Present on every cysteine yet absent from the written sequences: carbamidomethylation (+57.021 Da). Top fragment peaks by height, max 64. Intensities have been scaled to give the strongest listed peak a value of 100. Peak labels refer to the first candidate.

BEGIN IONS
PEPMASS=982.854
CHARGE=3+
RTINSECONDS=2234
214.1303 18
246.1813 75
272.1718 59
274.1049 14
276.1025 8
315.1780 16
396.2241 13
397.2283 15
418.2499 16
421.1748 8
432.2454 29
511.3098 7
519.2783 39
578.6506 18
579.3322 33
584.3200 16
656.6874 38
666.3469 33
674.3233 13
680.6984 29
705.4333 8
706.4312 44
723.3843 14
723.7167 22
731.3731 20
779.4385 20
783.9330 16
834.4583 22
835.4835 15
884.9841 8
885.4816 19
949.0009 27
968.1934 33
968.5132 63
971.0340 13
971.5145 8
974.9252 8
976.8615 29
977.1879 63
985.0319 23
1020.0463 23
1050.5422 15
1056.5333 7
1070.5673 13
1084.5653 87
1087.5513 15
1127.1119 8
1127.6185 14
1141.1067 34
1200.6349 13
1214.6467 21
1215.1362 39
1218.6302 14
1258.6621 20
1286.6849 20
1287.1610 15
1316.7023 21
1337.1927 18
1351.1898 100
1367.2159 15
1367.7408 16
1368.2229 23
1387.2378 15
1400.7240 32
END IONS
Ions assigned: y2 (246.1813); y4 (432.2454); y5 (519.2783); y6 (666.3469); y7 (779.4385); y10 (1050.5422); y22++ (1056.5333); y25++ (1218.6302); y27++ (1316.7023); y28++ (1367.2159); b2 (214.1303); b3 (315.1780); b8 (835.4835); b8++ (418.2499); b12++ (579.3322); b17++ (783.9330); b18++ (834.4583); b19++ (884.9841); b20++ (949.0009); b22++ (1020.0463); b23++ (1084.5653); b24++ (1141.1067); b25++ (1214.6467); b28++ (1351.1898); b29++ (1400.7240); precursor-H2O+++ (976.8615); precursor-NH3+++ (977.1879); SGE internal (274.1049); FSGE internal (421.1748)
Match: GRTPVPARPPGAPGGPTTTQAAELFSGEVK - secure, 99%
Intensity explained: 54%
Backbone bonds with an ion: 16 of 29
Protein match: General secretion pathway protein D (gspD, Q1D9E0)
Position in protein: 369-398
Species: Myxococcus xanthus
Precursor neutral mass: 2945.540 Da
Stretches of unproven order: G1-R2, P4-V5, P6-R8, P9-A12, P13-T17, G27-E28

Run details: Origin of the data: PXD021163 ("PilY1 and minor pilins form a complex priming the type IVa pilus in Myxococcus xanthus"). Sample source (organism): Myxococcus xanthus DK 1622. Experimental condition: strain: DK1622 derivative. The proteins had been digested by trypsin. Recorded on Q Exactive.